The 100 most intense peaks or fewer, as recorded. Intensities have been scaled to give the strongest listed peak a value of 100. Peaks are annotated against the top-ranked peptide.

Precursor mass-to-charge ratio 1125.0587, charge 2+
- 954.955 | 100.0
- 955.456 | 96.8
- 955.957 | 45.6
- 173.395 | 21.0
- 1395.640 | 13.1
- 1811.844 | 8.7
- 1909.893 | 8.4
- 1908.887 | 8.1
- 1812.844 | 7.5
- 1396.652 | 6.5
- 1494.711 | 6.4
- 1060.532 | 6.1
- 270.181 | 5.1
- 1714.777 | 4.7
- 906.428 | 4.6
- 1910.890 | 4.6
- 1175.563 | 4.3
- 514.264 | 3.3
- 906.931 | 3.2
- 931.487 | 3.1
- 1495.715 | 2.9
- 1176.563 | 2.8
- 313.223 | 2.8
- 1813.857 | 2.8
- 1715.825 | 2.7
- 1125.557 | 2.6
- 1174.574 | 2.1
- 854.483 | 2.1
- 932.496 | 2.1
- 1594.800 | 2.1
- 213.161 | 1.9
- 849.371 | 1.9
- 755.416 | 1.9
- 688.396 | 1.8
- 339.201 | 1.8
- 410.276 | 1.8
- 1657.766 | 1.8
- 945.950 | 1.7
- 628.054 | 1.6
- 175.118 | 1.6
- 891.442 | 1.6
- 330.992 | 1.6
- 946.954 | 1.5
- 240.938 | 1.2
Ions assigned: 175.118 y1; 688.396 y6; 931.487 y9; 1060.532 y10; 1175.563 y11; 1395.640 y13; 1494.711 y14; 1657.766 y15; 1714.777 y16; 1811.844 y17; 906.428 y17++; 1908.887 y18; 954.955 y18++; 213.161 b2; 270.181 b3; 755.416 b8; 854.483 b9; 945.950 y18-H2O++; 514.264 PPGYV internal; 906.931 y17++ isotope; 932.496 y9 isotope; 955.456 y18++ isotope; 955.957 y18++ 2nd isotope; 1176.563 y11 isotope; 1396.652 y13 isotope; 1495.715 y14 isotope; 1812.844 y17 isotope; 1813.857 y17 2nd isotope; 1909.893 y18 isotope; 1910.890 y18 2nd isotope
Possible peptides:
1. LVGAPPGYVGYDEGGQ(deam)LTEAVR [0.95]
PTMs: deamidation on Q16 | Molecular formula: C100H153N25O34 | Calculated monoisotopic mass: 2248.1012 Da | Precursor error: +0.7 ppm | Source protein: Chaperone protein ClpB (clpB, A0A0D8FVV8) | Protein positions: 637-658 | Taxon: Ferrimicrobium acidiphilum

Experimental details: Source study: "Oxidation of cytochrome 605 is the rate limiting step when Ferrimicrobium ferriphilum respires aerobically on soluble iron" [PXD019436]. Source species: Ferrimicrobium acidiphilum DSM 19497. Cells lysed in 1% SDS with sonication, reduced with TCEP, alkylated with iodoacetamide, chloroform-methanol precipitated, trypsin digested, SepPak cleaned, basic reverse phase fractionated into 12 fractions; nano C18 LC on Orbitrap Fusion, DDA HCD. Sample details: run type: fraction series; strain: DSM 19497; material: cells; fraction: basic reverse phase fraction 08. Proteins were cut into peptides with trypsin. MS/MS on Orbitrap Fusion, fragmentation by HCD.